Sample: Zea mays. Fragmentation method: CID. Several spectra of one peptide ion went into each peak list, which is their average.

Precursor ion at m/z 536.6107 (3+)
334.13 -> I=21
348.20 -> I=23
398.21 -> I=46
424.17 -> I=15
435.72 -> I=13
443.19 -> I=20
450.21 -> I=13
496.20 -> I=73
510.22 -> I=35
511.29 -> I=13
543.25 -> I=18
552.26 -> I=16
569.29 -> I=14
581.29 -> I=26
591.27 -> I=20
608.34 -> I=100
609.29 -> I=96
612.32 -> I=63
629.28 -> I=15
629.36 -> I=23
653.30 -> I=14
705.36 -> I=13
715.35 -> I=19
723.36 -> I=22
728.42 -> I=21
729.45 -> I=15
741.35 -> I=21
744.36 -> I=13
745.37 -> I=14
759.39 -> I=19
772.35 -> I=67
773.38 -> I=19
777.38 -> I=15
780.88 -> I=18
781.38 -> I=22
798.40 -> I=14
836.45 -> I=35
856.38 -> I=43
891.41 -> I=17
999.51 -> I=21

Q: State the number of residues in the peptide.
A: A total of 14 residues.

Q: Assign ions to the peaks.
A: 348.20: int PLH | 398.21: y(3) | 496.20: b(5) | 511.29: y(4) | 581.29: a(6) | 591.27: b(6)-H2O | 608.34: y(5) | 609.29: b(6) | 705.36: y(6)-H2O | 723.36: y(6) | 744.36: a(7) | 772.35: b(7) | 836.45: y(7) | 999.51: y(8)

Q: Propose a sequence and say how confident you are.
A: GHSDVLYLDPLHNK (near certain)

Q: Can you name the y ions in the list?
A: y3, y4, y5, y6, y7 and y8.

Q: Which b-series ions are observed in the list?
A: b5, b6 and b7.

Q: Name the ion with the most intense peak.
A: m/z 608.34 is identified as y(5), representing the last 5 residues (PLHNK), charge 1+.

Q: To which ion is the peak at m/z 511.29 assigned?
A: m/z 511.29 is labelled y(4), which refers to the last 4 residues (LHNK), charge 1+.